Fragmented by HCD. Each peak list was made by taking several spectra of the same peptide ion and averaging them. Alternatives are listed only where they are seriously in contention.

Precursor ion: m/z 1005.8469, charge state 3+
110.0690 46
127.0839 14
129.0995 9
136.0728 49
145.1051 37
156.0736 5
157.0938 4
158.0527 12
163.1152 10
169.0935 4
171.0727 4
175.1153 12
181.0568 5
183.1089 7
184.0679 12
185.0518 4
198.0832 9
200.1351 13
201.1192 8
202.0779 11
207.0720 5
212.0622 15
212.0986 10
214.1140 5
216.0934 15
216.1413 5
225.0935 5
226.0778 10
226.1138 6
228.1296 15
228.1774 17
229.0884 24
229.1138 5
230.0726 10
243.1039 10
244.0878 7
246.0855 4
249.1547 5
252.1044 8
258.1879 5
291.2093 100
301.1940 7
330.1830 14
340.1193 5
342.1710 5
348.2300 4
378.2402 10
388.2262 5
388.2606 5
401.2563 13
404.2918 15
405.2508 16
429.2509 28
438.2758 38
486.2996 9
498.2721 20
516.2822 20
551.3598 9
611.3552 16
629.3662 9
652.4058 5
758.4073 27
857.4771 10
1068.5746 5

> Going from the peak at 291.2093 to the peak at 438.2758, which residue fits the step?
With a residue mass of 147.0684, phenylalanine (F) matches the gap of 147.0665.

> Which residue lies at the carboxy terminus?
Lysine [K].

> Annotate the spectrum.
{"y1 +K(+144.10)": 291.2093, "y2 +F": 438.2758, "y3 +I": 551.3598, "y4 +T": 652.4058, "y8": 1068.5746, "b1 +(+144.10)-A": 216.1413, "b2 +N": 330.1830, "b3 +V": 429.2509, "b4 +S": 516.2822, "b5 +I": 629.3662, "b6 +E": 758.4073, "b7 +V": 857.4771, "b4-H2O": 498.2721, "b5-H2O": 611.3552, "a3": 401.2563, "int. SI-H2O": 183.1089, "int. NS-H2O": 184.0679, "int. NT-H2O": 198.0832, "int. NI-CO": 200.1351, "int. SI": 201.1192, "int. NS": 202.0779, "int. NV": 214.1140, "int. NT": 216.0934, "int. NI": 228.1296, "int. NN": 229.0884, "int. EV": 229.1138, "int. NQ": 243.1039, "Y immonium": 136.0728, "tag ion": 145.1051}

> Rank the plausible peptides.
(+144.10)-ANVSIEVNTNNQNIYETNSNTIFK(+144.10) 99%